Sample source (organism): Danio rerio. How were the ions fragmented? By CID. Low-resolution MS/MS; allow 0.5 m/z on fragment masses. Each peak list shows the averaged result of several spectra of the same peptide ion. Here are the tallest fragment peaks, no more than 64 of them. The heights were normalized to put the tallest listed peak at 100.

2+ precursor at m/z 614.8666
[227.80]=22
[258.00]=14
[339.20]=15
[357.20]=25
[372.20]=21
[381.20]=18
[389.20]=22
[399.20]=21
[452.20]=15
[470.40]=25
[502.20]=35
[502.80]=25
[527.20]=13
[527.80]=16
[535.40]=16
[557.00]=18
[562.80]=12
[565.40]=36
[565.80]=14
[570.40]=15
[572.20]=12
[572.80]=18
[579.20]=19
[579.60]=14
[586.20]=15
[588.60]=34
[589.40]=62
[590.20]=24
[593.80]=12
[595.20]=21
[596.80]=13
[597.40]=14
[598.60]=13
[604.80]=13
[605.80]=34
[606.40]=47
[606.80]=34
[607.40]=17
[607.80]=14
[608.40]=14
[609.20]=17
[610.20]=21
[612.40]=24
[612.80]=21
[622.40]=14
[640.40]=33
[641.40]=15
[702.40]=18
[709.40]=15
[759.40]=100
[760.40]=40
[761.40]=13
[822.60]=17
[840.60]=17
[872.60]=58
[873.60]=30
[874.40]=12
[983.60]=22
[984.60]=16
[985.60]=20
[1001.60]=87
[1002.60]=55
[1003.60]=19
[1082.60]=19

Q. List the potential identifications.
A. VKELGLSLNQK
Probability: 99%

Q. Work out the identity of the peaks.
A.
m/z 389.20: y3
m/z 502.20: y4
m/z 589.40: y5
m/z 702.40: y6
m/z 759.40: y7
m/z 872.60: y8
m/z 1001.60: y9
m/z 565.40: y10^2
m/z 357.20: b3
m/z 470.40: b4
m/z 527.20: b5
m/z 640.40: b6
m/z 840.60: b8
m/z 1082.60: b10
m/z 372.20: y3-17
m/z 339.20: b3-18
m/z 452.20: b4-18
m/z 622.40: b6-18
m/z 709.40: b7-18
m/z 822.60: b8-18
m/z 605.80: precursor-18^2
m/z 606.80: precursor-17^2
m/z 641.40: b6+i
m/z 760.40: y7+i
m/z 873.60: y8+i
m/z 1002.60: y9+i

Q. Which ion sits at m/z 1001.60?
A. The ion at m/z 1001.60 is y9, corresponding to the last 9 residues (ELGLSLNQK), charge 1+.

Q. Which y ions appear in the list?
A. y3, y4, y5, y6, y7, y8, y9 and y10.

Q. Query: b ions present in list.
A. b3, b4, b5, b6, b8 and b10.

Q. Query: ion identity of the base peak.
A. m/z 759.40 is y7: the last 7 residues (GLSLNQK), charge 1+.